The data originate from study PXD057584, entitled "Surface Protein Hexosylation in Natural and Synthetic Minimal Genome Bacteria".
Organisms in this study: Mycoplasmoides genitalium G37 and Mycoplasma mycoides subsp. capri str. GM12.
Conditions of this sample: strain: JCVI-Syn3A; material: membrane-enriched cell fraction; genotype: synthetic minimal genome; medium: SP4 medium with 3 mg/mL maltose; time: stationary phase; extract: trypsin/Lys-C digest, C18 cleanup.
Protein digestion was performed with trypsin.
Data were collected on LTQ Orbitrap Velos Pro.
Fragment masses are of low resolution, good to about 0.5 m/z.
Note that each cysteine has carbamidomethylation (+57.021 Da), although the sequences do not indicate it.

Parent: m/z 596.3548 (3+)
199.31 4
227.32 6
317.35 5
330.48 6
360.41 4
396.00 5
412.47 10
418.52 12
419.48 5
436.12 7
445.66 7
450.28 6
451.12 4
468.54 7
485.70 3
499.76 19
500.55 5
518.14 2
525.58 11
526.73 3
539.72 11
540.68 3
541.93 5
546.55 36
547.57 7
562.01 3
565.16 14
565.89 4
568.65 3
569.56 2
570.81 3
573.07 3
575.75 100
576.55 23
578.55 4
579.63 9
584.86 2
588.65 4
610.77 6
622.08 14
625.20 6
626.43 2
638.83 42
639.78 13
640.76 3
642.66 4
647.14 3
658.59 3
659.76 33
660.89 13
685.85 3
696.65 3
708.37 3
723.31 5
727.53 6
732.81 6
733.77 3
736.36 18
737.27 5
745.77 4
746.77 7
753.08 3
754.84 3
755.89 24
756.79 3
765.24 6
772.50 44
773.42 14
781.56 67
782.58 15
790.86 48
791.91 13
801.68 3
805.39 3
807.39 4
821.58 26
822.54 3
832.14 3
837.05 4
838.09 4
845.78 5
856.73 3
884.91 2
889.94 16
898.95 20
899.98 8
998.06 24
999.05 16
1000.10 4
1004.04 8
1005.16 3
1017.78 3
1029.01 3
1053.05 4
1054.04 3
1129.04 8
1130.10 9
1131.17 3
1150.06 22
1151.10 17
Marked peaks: y4 418.52; y5 546.55; y6 659.76; y7 790.86; y8 889.94; y8++ 445.66; y9 1053.05; y10 1150.06; y10++ 575.75; b5 468.54; b6 539.72; b7 638.83; b9 898.95; b10 998.06; b10++ 499.76; b11 1129.04; b11++ 565.16; b14++ 736.36; b15-H2O++ 755.89; b6 13C 540.68; y5 13C 547.57; b7 13C 639.78; y7 13C 791.91; b9 13C 899.98; b10 13C 999.05; y9 13C 1054.04; y10 13C 1151.10
Matches:
1. IIAGLAVPYVMLQTGLK, 99%
Formula: C84H143N19O21S; Monoisotopic mass: 1786.0427 Da; Precursor error: -0.1 ppm; Matched intensity: 52%; Cleavages seen: 10 of 16; Source protein: Triosephosphate isomerase (tpiA, Q6MSF2); Location: 35-51; Precursor neutral mass: 1786.043 Da